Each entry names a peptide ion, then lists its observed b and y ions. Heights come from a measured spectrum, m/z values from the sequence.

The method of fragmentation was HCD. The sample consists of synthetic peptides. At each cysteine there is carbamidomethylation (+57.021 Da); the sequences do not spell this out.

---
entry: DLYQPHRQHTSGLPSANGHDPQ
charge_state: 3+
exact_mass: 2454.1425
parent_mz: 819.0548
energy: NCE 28
mz: [147.076, 229.118, 244.129, 359.156, 392.182, 588.289, 710.839, 767.381, 922.401, 951.964, 968.462, 980.475, 1049.004, 1106.518, 1179.539]
intensity: [25, 9, 100, 17, 17, 11, 23, 36, 39, 7, 22, 9, 14, 61, 10]
label: ["y1", "b2", "y2", "y3", "b3", "b9(2+)", "b12(2+)", "b13(2+)", "y9", "b17(2+)", "y18(2+)", "b18(2+)", "b19(2+)", "b20(2+)", "y12"]

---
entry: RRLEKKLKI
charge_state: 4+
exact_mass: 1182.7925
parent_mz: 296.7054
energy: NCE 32
mz: [132.102, 157.108, 213.650, 260.197, 271.180, 278.172, 308.875, 313.210, 342.219, 351.573, 373.281, 406.267, 426.294, 462.809, 501.376, 555.336, 683.431, 811.526]
intensity: [16, 53, 11, 71, 34, 91, 23, 7, 76, 15, 13, 100, 8, 17, 6, 43, 14, 8]
label: ["y1", "b2(2+)", "b3(2+)", "y2", "b6(3+)", "b4(2+)", "b7(3+)", "b2", "b5(2+)", "b8(3+)", "y3", "b6(2+)", "b3", "b7(2+)", "y4", "b4", "b5", "b6"]

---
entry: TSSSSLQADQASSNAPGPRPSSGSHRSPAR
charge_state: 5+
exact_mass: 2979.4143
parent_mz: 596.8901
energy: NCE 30
mz: [172.108, 175.119, 189.087, 430.241, 450.183, 483.587, 515.938, 539.617, 563.267, 569.789, 577.631, 606.642, 635.653, 659.332, 691.326, 702.018, 740.360, 762.363, 764.039, 806.725, 877.390, 1005.448]
intensity: [1, 3, 7, 1, 3, 1, 16, 6, 3, 1, 15, 27, 100, 63, 7, 23, 14, 2, 14, 1, 3, 1]
label: ["y3(2+)", "y1", "b2", "y4", "b5", "y14(3+)", "y15(3+)", "y16(3+)", "b6", "y11(2+)", "y17(3+)", "y18(3+)", "y19(3+)", "y20(3+)", "b7", "y21(3+)", "y22(3+)", "b8", "y23(3+)", "y24(3+)", "b9", "b10"]

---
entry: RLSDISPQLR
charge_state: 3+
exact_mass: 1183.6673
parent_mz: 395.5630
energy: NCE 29
mz: [175.119, 257.161, 288.203, 300.677, 336.687, 357.219, 357.224, 416.262, 472.251, 513.314, 585.336, 600.346, 672.367]
intensity: [13, 28, 8, 2, 5, 2, 2, 16, 100, 75, 33, 15, 7]
label: ["y1", "y4(2+)", "y2", "y5(2+)", "b6(2+)", "y6(2+)", "b3", "y3", "b4", "y4", "b5", "y5", "b6"]

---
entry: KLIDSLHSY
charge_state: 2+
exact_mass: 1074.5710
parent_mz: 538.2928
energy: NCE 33
mz: [182.081, 242.186, 269.113, 355.270, 404.240, 406.172, 447.756, 470.297, 519.256, 557.329, 606.288, 670.413, 721.315, 807.472, 834.399, 947.483]
intensity: [42, 24, 50, 16, 52, 96, 29, 13, 9, 7, 28, 62, 49, 28, 100, 64]
label: ["y1", "b2", "y2", "b3", "b7(2+)", "y3", "b8(2+)", "b4", "y4", "b5", "y5", "b6", "y6", "b7", "y7", "y8"]

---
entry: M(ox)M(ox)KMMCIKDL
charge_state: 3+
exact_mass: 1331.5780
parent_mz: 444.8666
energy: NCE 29
mz: [132.102, 247.129, 295.078, 324.673, 375.224, 423.173, 488.308, 519.761, 554.214, 593.279, 648.339, 779.379, 845.285, 910.419]
intensity: [100, 30, 7, 13, 94, 19, 66, 49, 27, 24, 83, 27, 7, 9]
label: ["y1", "y2", "b2", "y5(2+)", "y3", "b3", "y4", "y8(2+)", "b4", "y9(2+)", "y5", "y6", "b6", "y7"]

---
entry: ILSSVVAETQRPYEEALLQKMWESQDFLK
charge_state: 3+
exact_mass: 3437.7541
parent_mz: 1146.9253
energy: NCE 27
mz: [147.113, 227.175, 260.197, 314.207, 401.239, 407.265, 500.308, 522.292, 599.376, 650.351, 656.324, 670.413, 720.353, 737.383, 776.895, 833.437, 851.936, 866.425, 868.956, 887.455, 900.504, 933.477, 943.997, 1000.539, 1052.505, 1064.568, 1183.545, 1194.136, 1287.175, 1311.640, 1320.660, 1351.697, 1420.700, 1439.699, 1470.234, 1516.755, 1552.783, 1886.986]
intensity: [42, 66, 36, 20, 9, 50, 30, 25, 19, 15, 21, 10, 16, 58, 15, 9, 28, 38, 15, 48, 9, 11, 22, 10, 82, 17, 100, 19, 10, 46, 11, 12, 34, 36, 28, 19, 15, 10]
label: ["y1", "b2", "y2", "b3", "b4", "y3", "b5", "y4", "b6", "y5", "y10(2+)", "b7", "y11(2+)", "y6", "y12(2+)", "y13(2+)", "b15(2+)", "y7", "y14(2+)", "b16(2+)", "b9", "y15(2+)", "b17(2+)", "b18(2+)", "y8", "b19(2+)", "y9", "b21(2+)", "b22(2+)", "y10", "y21(2+)", "b23(2+)", "y23(2+)", "y11", "y24(2+)", "b26(2+)", "y12", "b17"]

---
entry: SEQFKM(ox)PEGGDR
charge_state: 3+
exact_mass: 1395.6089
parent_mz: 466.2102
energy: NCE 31
mz: [175.119, 217.082, 315.646, 345.140, 347.167, 389.163, 404.189, 453.211, 492.209, 526.745, 533.231, 590.774, 620.304, 630.284, 767.339, 777.320, 905.415]
intensity: [18, 32, 14, 10, 3, 5, 57, 16, 5, 17, 13, 6, 3, 100, 4, 21, 4]
label: ["y1", "b2", "y6(2+)", "b3", "y3", "y7(2+)", "y4", "y8(2+)", "b4", "y9(2+)", "y5", "y10(2+)", "b5", "y6", "b6", "y7", "y8"]

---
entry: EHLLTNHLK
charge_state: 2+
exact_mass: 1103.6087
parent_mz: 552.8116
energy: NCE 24
mz: [147.113, 260.197, 267.109, 380.193, 397.256, 419.761, 423.217, 479.759, 488.290, 493.277, 511.299, 594.325, 612.346, 708.367, 725.430, 838.515, 845.426, 958.510]
intensity: [14, 12, 87, 47, 7, 1, 15, 17, 38, 14, 12, 4, 46, 1, 72, 100, 8, 11]
label: ["y1", "y2", "b2", "b3", "y3", "y7(2+)", "b7(2+)", "b8(2+)", "y8(2+)", "b4", "y4", "b5", "y5", "b6", "y6", "y7", "b7", "b8"]

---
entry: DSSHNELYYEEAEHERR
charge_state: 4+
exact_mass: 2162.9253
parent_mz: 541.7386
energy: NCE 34
mz: [166.114, 175.119, 203.066, 299.164, 331.220, 335.625, 363.686, 392.167, 399.204, 406.855, 427.157, 460.263, 463.726, 528.247, 541.200, 597.322, 609.779, 625.619, 654.629, 670.243, 691.310, 747.852, 783.327, 797.401, 812.374, 869.395, 946.390]
intensity: [1, 13, 2, 6, 11, 4, 1, 1, 17, 1, 6, 1, 29, 53, 9, 4, 100, 2, 1, 46, 63, 5, 28, 1, 2, 4, 7]
label: ["y2(2+)", "y1", "b2", "y4(2+)", "y2", "b6(2+)", "y5(2+)", "b7(2+)", "y6(2+)", "y9(3+)", "b4", "y3", "y7(2+)", "y8(2+)", "b5", "y4", "y9(2+)", "y14(3+)", "y15(3+)", "b6", "y10(2+)", "y11(2+)", "b7", "y6", "y12(2+)", "y13(2+)", "b8"]

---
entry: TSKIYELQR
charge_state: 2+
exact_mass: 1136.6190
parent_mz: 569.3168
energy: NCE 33
mz: [175.119, 189.087, 303.178, 317.182, 354.687, 411.229, 416.262, 430.266, 475.277, 518.793, 545.304, 593.329, 708.367, 722.372, 821.452, 835.456, 949.547, 963.515, 1036.579]
intensity: [10, 7, 4, 18, 1, 1, 11, 28, 42, 14, 18, 3, 100, 2, 63, 1, 11, 1, 1]
label: ["y1", "b2", "y2", "b3", "y5(2+)", "y6(2+)", "y3", "b4", "y7(2+)", "y8(2+)", "y4", "b5", "y5", "b6", "y6", "b7", "y7", "b8", "y8"]

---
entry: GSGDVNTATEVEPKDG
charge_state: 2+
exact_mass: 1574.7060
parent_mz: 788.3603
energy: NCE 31
mz: [145.061, 191.066, 202.082, 317.109, 319.161, 416.214, 530.221, 545.257, 631.268, 644.325, 702.305, 773.368, 803.353, 874.415, 932.396, 945.452, 1031.464, 1046.500, 1160.543, 1259.611, 1431.660]
intensity: [7, 1, 1, 33, 12, 100, 4, 19, 5, 10, 4, 10, 2, 22, 2, 23, 2, 21, 38, 6, 1]
label: ["b2", "y2", "b3", "b4", "y3", "y4", "b6", "y5", "b7", "y6", "b8", "y7", "b9", "y8", "b10", "y9", "b11", "y10", "y11", "y12", "y14"]